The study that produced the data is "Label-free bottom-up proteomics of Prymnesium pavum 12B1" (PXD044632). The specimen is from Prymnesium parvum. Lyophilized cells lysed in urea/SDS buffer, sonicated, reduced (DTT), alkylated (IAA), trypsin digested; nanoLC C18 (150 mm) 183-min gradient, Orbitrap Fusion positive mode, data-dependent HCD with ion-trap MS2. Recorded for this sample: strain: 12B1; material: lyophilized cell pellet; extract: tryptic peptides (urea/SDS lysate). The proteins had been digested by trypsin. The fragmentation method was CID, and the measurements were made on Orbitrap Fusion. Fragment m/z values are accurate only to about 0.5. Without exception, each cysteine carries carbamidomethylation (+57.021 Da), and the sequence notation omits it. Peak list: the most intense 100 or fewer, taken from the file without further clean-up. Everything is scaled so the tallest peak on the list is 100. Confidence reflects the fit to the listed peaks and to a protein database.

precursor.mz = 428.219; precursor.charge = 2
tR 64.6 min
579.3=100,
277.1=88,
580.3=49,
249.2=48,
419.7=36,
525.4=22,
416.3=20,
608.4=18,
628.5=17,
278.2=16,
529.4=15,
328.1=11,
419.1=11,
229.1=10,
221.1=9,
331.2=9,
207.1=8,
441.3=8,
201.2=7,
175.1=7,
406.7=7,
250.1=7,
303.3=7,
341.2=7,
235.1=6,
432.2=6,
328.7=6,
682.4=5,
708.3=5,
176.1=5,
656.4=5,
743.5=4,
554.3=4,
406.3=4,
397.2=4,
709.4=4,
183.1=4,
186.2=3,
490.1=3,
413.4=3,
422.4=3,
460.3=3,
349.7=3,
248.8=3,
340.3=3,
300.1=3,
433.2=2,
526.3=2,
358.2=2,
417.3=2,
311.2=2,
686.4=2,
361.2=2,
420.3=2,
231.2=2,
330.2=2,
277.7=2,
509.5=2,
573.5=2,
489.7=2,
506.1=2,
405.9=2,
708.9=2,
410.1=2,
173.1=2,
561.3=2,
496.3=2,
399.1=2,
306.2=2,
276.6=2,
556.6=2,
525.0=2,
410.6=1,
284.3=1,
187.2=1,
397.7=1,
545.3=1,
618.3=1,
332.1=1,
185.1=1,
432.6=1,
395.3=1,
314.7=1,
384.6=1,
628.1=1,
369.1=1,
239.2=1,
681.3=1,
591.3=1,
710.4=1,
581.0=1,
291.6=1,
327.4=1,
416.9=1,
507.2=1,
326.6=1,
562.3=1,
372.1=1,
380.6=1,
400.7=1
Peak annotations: 175.1 -> y1, 249.2 -> a2, 277.1 -> b2, 331.2 -> y3, 406.3 -> b3-H2O, 419.7 -> parent-H2O++, 432.2 -> y4, 525.4 -> b4, 526.3 -> b4 isotope, 554.3 -> a5, 579.3 -> y5, 580.3 -> y5 isotope, 708.3 -> y6
Putative peptide: FEFTGVR (very likely)
Monoisotopic mass: 854.4287 Da
Cleavages seen: 5 of 6
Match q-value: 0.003
Protein match: F5/8 type C domain-containing protein (AB1Y20_019181, A0AB34JTA6)
Position in protein: 571-577
Organism: Prymnesium parvum
Neutral mass: 854.423 Da